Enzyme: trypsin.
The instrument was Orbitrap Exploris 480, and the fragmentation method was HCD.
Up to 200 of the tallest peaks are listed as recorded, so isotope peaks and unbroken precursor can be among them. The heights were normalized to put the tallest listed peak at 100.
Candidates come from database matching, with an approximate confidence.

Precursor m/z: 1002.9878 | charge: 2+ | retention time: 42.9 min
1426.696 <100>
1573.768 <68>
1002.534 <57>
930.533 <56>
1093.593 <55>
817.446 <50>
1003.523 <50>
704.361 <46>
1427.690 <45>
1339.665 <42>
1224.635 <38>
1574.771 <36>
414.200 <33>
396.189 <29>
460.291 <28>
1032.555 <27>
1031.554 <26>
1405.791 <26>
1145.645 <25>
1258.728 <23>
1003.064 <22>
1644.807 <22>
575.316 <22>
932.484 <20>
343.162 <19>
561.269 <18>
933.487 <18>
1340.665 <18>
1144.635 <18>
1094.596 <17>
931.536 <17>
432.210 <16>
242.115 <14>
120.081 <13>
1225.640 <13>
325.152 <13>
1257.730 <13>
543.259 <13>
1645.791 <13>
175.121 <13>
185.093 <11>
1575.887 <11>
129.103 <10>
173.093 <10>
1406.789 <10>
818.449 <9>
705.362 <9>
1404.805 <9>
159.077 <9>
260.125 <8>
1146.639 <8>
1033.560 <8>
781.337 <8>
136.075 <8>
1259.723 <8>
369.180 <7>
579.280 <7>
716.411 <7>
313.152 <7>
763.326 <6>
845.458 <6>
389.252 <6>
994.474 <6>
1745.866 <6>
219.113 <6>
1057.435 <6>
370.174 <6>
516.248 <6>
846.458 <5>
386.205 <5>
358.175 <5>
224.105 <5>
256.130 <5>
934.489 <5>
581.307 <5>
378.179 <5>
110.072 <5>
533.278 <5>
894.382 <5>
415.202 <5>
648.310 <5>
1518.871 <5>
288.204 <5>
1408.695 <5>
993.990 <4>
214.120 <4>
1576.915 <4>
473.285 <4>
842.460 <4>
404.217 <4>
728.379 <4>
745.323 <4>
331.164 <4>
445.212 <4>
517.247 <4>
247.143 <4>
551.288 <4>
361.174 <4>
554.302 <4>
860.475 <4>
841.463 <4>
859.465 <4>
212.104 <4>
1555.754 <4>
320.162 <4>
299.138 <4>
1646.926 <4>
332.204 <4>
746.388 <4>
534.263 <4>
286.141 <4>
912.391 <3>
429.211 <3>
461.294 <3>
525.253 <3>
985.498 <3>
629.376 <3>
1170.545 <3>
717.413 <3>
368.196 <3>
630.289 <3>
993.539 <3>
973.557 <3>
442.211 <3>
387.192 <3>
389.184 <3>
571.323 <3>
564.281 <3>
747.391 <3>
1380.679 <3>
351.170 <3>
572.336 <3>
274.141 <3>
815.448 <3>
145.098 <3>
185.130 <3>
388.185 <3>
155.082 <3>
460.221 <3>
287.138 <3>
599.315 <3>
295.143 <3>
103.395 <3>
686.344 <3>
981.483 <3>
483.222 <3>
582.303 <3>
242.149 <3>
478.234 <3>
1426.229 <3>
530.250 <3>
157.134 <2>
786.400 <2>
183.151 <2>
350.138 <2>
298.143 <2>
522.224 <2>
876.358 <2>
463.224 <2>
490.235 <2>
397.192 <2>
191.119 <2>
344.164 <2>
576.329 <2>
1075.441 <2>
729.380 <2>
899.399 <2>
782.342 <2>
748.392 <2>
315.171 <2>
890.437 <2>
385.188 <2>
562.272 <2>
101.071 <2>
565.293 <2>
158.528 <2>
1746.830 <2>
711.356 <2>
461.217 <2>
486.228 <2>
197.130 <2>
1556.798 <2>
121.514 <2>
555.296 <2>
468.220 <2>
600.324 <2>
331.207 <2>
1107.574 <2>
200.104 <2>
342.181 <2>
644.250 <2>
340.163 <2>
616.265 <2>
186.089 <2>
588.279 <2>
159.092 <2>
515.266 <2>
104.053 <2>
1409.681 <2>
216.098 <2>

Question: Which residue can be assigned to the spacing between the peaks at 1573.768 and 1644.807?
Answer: Gap: 71.039 | Match: alanine (A) | Residue mass: 71.037

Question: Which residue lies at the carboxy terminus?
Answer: It is arginine (R).

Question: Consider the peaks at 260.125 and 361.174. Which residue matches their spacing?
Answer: A gap of 101.049 fits threonine (T), residue mass 101.048.

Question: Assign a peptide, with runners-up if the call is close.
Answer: TGTTAFSDMYLIEDATLR
Match probability: 99%

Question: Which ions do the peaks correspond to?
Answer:
104.053: imm. M
120.081: imm. F
136.075: imm. Y
159.077: b2
175.121: y1
191.119: int AF-CO
219.113: int AF
242.115: b3-H2O
256.130: int TTA-H2O
260.125: b3
274.141: int TTA
288.204: y2
320.162: int TAF
331.164: int GTTA
343.162: b4-H2O
344.164: b4-H2O M+1
350.138: int FSD
361.174: b4
389.252: y3
404.217: a5
414.200: b5-H2O
415.202: b5-H2O M+1
432.210: b5
460.291: y4
461.294: y4 M+1
551.288: a6
561.269: b6-H2O
562.272: b6-H2O M+1
575.316: y5
579.280: b6
648.310: b7-H2O
686.344: y6-H2O
704.361: y6
705.362: y6 M+1
763.326: b8-H2O
781.337: b8
782.342: b8 M+1
817.446: y7
818.449: y7 M+1
894.382: b9-H2O
912.391: b9
930.533: y8
931.536: y8 M+1
993.990: precursor-H2O++
994.474: precursor-NH3++
1057.435: b10-H2O
1075.441: b10
1093.593: y9
1094.596: y9 M+1
1224.635: y10
1225.640: y10 M+1
1339.665: y11
1340.665: y11 M+1
1408.695: y12-H2O
1409.681: y12-NH3
1426.696: y12
1427.690: y12 M+1
1555.754: y13-H2O
1573.768: y13
1574.771: y13 M+1
1644.807: y14
1745.866: y15
Looks chimeric with: ATGQAGLFLIVSESGVAAGVR (2+, m/z 1002.06): b2 173.093, b4 358.175, b5 429.211, y5 473.285, b7 599.315, y7 629.376, y8 716.411, b8 746.388, y9 845.458, y10 932.484, y11 1031.554, y12 1144.635, y13 1257.730